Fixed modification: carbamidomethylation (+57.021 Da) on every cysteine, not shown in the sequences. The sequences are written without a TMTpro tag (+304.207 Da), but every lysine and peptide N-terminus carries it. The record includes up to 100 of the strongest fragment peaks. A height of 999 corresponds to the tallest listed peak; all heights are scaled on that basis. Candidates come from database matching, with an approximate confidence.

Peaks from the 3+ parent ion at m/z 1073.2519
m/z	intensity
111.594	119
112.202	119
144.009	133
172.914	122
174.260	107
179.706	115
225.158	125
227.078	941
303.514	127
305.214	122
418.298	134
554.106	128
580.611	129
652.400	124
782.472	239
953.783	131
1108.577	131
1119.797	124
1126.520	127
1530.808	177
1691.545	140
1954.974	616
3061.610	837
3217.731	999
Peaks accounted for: 305.214 whole tag, 418.298 b1, 652.400 b3, 782.472 y4, 1530.808 b12-H2O, 1954.974 b15, 3217.731 p
Interpretation: IFSVSGDVERPGNYEIPLGTPFSK (prob. 0.60)
Observed mass: 3216.734 Da

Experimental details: Proteolysis: trypsin. Mass spectrometer: Orbitrap Exploris 480. The software merged each recognised isotope cluster into one peak at charge 1.